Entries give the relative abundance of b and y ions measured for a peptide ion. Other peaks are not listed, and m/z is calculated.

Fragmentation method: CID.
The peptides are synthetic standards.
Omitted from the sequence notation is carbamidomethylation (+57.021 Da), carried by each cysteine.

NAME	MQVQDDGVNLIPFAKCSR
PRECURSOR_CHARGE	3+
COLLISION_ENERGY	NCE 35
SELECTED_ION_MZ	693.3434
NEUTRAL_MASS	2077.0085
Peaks
	260.106,10 b2
	359.175,5 b3
	433.221,9 y7^2+
	487.233,1 b4
	489.763,1 y8^2+
	602.260,2 b5
	603.327,4 y10^2+
	621.314,2 y5
	681.372,14 y12^2+
	717.287,2 b6
	738.885,11 y13^2+
	768.382,1 y6
	796.398,18 y14^2+
	860.428,41 y15^2+
	865.435,13 y7
	908.940,1 b16^2+
	909.962,100 y16^2+
	973.991,4 y17^2+
	987.420,3 b9
	1100.504,2 b10
	1213.588,1 b11
//

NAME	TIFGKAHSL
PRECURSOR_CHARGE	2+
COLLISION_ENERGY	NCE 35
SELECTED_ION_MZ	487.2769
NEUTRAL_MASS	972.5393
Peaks
	215.139,24 b2
	219.134,5 y2
	356.193,2 y3
	362.207,4 b3
	378.214,5 b7^2+
	380.211,65 y7^2+
	421.730,14 b8^2+
	427.230,3 y4
	436.753,3 y8^2+
	555.325,3 y5
	612.346,17 y6
	618.361,1 b6
	755.420,11 b7
	759.415,100 y7
//

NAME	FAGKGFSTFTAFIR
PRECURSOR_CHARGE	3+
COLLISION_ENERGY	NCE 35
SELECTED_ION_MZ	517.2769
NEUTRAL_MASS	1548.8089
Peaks
	175.119,6 y1
	219.113,18 b2
	231.129,2 b5^2+
	253.658,2 y4^2+
	276.134,6 b3
	288.203,10 y2
	304.182,20 y5^2+
	304.663,6 b6^2+
	348.179,2 b7^2+
	377.716,33 y6^2+
	398.703,10 b8^2+
	404.229,18 b4
	428.240,12 y7^2+
	435.271,88 y3
	461.251,16 b5
	471.756,10 y8^2+
	472.237,49 b9^2+
	506.309,98 y4
	522.761,4 b10^2+
	545.290,4 y9^2+
	558.280,29 b11^2+
	607.356,100 y5
	608.319,47 b6
	631.814,8 b12^2+
	637.848,8 y11^2+
	666.359,53 y12^2+
	688.356,14 b13^2+
	695.351,10 b7
	701.878,16 y13^2+
	754.425,16 y6
	796.399,35 b8
	943.467,14 b9
//

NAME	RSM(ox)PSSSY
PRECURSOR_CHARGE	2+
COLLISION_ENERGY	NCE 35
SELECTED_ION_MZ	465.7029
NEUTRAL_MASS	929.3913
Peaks
	182.081,58 y1
	244.140,4 b2
	269.113,52 y2
	288.134,6 b5^2+
	356.145,21 y3
	375.166,19 b7^2+
	391.176,62 b3
	443.177,21 y4
	540.230,54 y5
	575.261,38 b5
	662.293,67 b6
	687.265,6 y6
	749.325,100 b7
//

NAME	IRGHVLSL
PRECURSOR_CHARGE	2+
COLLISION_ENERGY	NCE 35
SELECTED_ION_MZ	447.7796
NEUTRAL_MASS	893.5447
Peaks
	132.102,3 y1
	219.134,40 y2
	270.192,3 b2
	282.174,15 b5^2+
	332.218,11 y3
	338.716,70 b6^2+
	382.232,100 b7^2+
	391.238,12 y7^2+
	431.286,4 y4
	464.273,15 b4
	563.341,45 b5
	625.367,3 y6
	676.425,66 b6
	763.457,3 b7
//

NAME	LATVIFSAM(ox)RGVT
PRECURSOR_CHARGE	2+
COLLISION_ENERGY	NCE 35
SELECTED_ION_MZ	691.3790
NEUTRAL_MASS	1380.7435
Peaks
	385.245,2 b4
	432.257,2 y4
	498.329,3 b5
	553.805,8 b10^2+
	579.292,3 y5
	582.316,43 b11^2+
	631.850,100 b12^2+
	645.397,3 b6
	650.329,4 y6
	737.361,7 y7
	803.466,1 b8
	884.429,10 y8
	950.502,1 b9
	997.514,5 y9
	1106.603,3 b10
	1163.624,8 b11
//

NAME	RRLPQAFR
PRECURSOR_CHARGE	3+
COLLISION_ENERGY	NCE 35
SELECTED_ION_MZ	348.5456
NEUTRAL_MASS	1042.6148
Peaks
	157.108,25 b2^2+
	161.597,2 y2^2+
	175.119,26 y1
	197.116,8 y3^2+
	213.650,13 b3^2+
	261.145,4 y4^2+
	262.177,11 b4^2+
	309.672,32 y5^2+
	313.210,8 b2
	322.187,25 y2
	326.206,26 b5^2+
	361.725,23 b6^2+
	366.214,9 y6^2+
	393.224,70 y3
	426.294,4 b3
	435.259,77 b7^2+
	444.264,100 y7^2+
	521.283,17 y4
	523.346,13 b4
	618.336,25 y5
	731.420,6 y6
//

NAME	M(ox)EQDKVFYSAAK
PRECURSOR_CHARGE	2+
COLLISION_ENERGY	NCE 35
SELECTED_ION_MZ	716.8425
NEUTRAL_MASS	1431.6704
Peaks
	218.150,11 y2
	277.085,11 b2
	289.187,11 y3
	376.219,28 y4
	405.144,17 b3
	520.171,50 b4
	539.282,44 y5
	578.803,22 y10^2+
	643.790,17 b11^2+
	648.266,11 b5
	686.351,100 y6
	747.334,22 b6
	785.419,72 y7
	894.403,22 b7
	913.514,78 y8
	1028.541,33 y9
	1057.466,17 b8
	1144.498,6 b9
	1156.600,22 y10
	1215.535,17 b10
	1285.642,6 y11
	1286.572,28 b11
//

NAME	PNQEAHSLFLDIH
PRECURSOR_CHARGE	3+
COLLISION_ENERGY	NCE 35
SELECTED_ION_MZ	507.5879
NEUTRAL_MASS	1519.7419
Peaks
	156.077,11 y1
	212.103,5 b2
	249.140,3 y4^2+
	269.161,58 y2
	322.674,3 y5^2+
	339.154,15 b6^2+
	340.162,7 b3
	382.670,15 b7^2+
	384.188,4 y3
	422.732,3 y7^2+
	439.212,8 b8^2+
	469.204,14 b4
	491.261,5 y8^2+
	497.272,12 y4
	512.746,5 b9^2+
	526.780,15 y9^2+
	540.241,4 b5
	569.288,3 b10^2+
	591.301,1 y10^2+
	626.801,100 b11^2+
	644.340,21 y5
	655.330,14 y11^2+
	677.300,5 b6
	683.344,4 b12^2+
	712.352,26 y12^2+
	757.424,7 y6
	764.332,1 b7
	844.456,8 y7
	877.416,4 b8
	1024.485,1 b9
//

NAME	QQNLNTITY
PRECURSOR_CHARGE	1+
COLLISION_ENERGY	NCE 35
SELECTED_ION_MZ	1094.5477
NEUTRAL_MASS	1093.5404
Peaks
	371.167,3 b3
	484.251,11 b4
	598.294,10 b5
	611.304,6 y5
	699.342,19 b6
	724.388,3 y6
	812.426,100 b7
	838.430,8 y7
	913.474,49 b8
//